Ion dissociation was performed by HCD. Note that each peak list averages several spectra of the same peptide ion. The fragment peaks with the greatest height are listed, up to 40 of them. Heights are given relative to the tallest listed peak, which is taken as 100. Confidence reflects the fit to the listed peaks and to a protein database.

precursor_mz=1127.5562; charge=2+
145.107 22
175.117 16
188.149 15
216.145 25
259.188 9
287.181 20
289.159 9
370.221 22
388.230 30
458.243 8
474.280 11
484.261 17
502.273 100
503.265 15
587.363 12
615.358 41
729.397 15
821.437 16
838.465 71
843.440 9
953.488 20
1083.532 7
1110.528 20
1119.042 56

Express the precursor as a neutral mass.
Using (m/z − 1.00728) × 2, the mass is 2253.098 Da.

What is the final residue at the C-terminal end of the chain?
Arginine, i.e. R.

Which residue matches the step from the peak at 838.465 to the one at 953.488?
Peak-to-peak difference 115.023; matches aspartate (D), residue mass 115.027.

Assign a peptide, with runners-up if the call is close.
[iTRAQ4plex]-AATNINNNNTEDNK[iTRAQ4plex]YNR 99%

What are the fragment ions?
mz,ion
145.11,tag ion
175.12,y1
188.15,a1
216.15,b1
259.19,a2
287.18,b2
289.16,y2
370.22,b3-H2O
388.23,b3
474.28,a4
484.26,b4-H2O
502.27,b4
587.36,a5
615.36,b5
729.40,b6
821.44,y5-NH3
838.47,y5
843.44,b7
953.49,y6
1119.04,parent-NH3²⁺

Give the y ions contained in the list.
y1, y2, y5 and y6.

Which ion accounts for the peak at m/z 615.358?
That's b5 at m/z 615.358, in other words the first 5 residues (AATNI), charge 1+.

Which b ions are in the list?
b1, b2, b3, b4, b5, b6 and b7.